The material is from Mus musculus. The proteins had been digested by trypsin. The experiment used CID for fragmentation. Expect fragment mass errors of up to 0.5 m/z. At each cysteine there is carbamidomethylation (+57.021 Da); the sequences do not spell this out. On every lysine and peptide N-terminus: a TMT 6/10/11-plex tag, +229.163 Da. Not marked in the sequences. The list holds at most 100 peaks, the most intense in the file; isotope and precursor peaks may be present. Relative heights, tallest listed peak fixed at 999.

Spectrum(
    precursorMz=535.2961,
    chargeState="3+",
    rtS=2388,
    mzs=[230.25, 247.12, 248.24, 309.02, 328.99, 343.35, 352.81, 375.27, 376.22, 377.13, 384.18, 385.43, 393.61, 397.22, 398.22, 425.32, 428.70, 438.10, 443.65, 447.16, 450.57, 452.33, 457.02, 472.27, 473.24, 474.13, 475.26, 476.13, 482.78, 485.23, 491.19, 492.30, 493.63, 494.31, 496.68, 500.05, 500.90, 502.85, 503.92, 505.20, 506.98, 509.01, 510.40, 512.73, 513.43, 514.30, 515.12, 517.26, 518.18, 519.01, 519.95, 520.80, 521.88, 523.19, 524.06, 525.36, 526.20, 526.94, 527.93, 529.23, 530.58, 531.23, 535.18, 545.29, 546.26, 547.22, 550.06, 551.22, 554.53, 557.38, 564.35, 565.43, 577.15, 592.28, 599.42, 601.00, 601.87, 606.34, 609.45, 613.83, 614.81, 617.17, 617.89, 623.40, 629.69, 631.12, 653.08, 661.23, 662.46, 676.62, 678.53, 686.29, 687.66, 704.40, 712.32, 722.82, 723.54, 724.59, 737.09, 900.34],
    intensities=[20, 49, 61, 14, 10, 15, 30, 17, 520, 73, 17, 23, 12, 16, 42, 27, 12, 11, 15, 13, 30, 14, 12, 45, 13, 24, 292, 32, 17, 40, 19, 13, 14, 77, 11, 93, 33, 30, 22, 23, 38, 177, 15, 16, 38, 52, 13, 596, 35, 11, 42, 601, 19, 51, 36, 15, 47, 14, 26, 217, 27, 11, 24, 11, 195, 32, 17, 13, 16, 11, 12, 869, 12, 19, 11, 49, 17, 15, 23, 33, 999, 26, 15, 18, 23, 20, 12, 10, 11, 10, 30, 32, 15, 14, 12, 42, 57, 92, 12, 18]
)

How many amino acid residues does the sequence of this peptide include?
Peptide length = 10 residues.

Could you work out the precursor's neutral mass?
With 1.00728 as the proton mass, (m/z − 1.00728) × 3 = 1602.866 Da.

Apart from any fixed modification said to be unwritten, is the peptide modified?
No, none to report.

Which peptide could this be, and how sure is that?
YSEQYSAAVK
Confidence in the match: firm, 99%

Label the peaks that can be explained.
352.81 is y5(2+), 376.22 is y1, 377.13 is y1 M+1, 475.26 is y2, 476.13 is y2 M+1, 520.80 is b7-18(2+), 546.26 is y3, 547.22 is y3 M+1, 565.43 is b8(2+), 614.81 is b9(2+)

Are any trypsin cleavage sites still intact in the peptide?
No missed sites.

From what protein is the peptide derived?
Dystonin (Dst, Q91ZU6), residues 1353 to 1362.

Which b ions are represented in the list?
b8 and b9.

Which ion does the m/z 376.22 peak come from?
The peak at m/z 376.22 comes from y1, that is, the last residue (K), charge 1+.